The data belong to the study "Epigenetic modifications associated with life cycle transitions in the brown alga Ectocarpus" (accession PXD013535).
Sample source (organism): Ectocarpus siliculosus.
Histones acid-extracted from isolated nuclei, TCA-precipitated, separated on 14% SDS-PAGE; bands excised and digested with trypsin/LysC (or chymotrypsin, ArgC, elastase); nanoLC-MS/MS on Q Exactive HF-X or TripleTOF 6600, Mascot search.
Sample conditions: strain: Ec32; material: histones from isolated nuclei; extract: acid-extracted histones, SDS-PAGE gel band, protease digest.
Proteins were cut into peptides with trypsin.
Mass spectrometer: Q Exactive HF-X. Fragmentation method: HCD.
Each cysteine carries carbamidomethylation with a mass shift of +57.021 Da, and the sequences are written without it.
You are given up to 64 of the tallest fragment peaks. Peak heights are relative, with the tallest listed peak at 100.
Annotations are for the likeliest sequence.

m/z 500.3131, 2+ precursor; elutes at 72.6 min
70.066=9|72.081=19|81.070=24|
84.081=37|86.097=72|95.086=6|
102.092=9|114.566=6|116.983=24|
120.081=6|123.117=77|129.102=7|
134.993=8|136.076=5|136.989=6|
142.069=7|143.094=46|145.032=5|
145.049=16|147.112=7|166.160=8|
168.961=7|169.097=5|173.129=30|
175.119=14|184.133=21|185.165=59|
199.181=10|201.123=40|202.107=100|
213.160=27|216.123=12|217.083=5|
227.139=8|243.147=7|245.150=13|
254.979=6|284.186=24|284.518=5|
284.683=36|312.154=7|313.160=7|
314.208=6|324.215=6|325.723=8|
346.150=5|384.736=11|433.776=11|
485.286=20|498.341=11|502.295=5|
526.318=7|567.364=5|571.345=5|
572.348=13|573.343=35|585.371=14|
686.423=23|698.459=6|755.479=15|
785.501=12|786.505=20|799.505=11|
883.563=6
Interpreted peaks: y1 (175.119), y4 (502.295), y6 (686.423), y7 (799.505), b2 (201.123), b3 (314.208), a2 (173.129), V immonium (72.081), L/I immonium (86.097)
Call: SLLLADVIR
Conf.: high, 99%
Mods: none
Molecular formula: C45H82N12O13
Intensity explained: 20%
Backbone bonds with an ion: 4 of 8
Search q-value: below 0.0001
Order taken from the database: S1-L2, L4-A5, D6-I8